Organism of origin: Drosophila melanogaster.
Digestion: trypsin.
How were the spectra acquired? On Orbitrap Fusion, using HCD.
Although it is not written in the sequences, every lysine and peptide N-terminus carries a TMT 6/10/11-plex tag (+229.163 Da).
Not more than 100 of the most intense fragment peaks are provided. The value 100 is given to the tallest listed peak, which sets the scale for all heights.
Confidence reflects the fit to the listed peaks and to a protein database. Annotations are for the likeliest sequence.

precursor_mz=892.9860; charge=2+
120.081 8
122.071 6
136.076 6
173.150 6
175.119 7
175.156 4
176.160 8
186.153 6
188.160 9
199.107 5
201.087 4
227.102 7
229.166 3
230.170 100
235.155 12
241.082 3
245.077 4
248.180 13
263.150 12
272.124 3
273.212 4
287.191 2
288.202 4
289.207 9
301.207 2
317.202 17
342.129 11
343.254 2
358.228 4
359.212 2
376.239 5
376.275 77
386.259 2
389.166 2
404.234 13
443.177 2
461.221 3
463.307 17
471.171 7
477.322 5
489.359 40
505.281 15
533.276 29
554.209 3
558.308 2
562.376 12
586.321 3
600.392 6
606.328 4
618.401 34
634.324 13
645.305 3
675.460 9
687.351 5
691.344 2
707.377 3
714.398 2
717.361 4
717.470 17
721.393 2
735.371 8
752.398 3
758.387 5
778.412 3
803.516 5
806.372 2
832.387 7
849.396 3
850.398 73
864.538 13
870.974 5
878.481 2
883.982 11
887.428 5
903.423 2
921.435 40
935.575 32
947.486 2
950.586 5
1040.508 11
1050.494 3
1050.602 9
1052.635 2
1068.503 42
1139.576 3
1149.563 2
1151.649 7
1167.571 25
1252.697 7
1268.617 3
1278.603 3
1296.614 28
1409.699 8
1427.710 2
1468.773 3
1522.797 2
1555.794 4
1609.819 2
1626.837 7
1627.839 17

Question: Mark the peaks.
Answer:
imm F 120.081
cleaved tag 230.170
a1 289.207
b1 317.202
a2 376.239
y1 376.275
int. TTDA 389.166
b2 404.234
y2 489.359
a3 505.281
b3 533.276
y3-H2O 600.392
a4 606.328
y3 618.401
b4 634.324
a5 707.377
b5-H2O 717.361
y4 717.470
b5 735.371
b6-H2O 832.387
b6 850.398
y5 864.538
prec-H2O++ 883.982
b7-H2O 903.423
b7 921.435
y6 935.575
a8 1040.508
b8-H2O 1050.494
y7 1050.602
b8 1068.503
a9 1139.576
b9-H2O 1149.563
y8 1151.649
b9 1167.571
y9 1252.697
a10 1268.617
b10-H2O 1278.603
b10 1296.614
b11 1409.699
y11 1468.773

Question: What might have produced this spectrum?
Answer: SSETTDAFVEIK [99%]

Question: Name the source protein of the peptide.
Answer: Uncharacterized protein, isoform C (Dmel\CG6454, Q8IMW9), residues 21 to 32 (other genes whose proteins hold it: 1).